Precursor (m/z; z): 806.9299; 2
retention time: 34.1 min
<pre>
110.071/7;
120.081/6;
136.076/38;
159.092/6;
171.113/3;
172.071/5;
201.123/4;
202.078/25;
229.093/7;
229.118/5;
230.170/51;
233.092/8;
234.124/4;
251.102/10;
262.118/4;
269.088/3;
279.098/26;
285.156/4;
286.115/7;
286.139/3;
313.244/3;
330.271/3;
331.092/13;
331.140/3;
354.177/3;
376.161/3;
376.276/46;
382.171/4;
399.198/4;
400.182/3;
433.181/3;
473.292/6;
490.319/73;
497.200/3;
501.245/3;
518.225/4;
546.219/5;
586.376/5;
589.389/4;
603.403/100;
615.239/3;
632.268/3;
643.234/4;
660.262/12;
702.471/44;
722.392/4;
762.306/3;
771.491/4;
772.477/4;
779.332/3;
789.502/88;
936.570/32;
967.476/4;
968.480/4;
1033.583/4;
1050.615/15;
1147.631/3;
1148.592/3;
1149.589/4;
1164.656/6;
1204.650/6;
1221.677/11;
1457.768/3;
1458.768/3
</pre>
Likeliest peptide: YDLGNNFSVLNK[+229.1629]
Certainty: 0.99
PTMs: a TMT 6/10/11-plex tag on K12
Molecular formula: C70[13C]4H114N17[15N]O22
Theoretical neutral mass: 1611.8460 Da
Intensity explained: 83%
Cleavages seen: 10 of 11
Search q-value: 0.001
Order taken from the database: Y1-D2
Assigned peaks: 376.276 y1 +K[+229.1629]; 490.319 y2 +N; 603.403 y3 +L; 702.471 y4 +V; 789.502 y5 +S; 936.570 y6 +F; 1050.615 y7 +N; 1164.656 y8 +N; 1221.677 y9 +G; 279.098 b2 +YD; 473.292 y2-NH3; 586.376 y3-NH3; 771.491 y5-H2O; 772.477 y5-NH3; 1033.583 y7-NH3; 1147.631 y8-NH3; 1204.650 y9-NH3; 546.219 b5-NH3; 660.262 b6-NH3; 251.102 a2; 171.113 int(LG); 172.071 int(GN); 201.123 int(DL-CO); 229.093 int(NN); 229.118 int(DL); 234.124 int(NF-CO); 262.118 int(NF); 285.156 int(LGN); 286.115 int(GNN); 286.139 int(DLG); 376.161 int(NNF); 399.198 int(LGNN); 400.182 int(DLGN); 433.181 int(GNNF); 120.081 immonium F; 136.076 immonium Y; 230.170 cleaved tag

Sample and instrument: The sample under study is from Chryseobacterium sp. P567. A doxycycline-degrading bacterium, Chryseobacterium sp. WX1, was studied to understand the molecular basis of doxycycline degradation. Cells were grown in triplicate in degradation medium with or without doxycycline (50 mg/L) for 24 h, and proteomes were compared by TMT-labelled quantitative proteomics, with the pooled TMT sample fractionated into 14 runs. Sample conditions: strain: WX1; material: cells; time: 24 h; medium: doxycycline degradation medium. Proteolytic enzyme: trypsin. MS/MS on Orbitrap Exploris 480, fragmentation by HCD.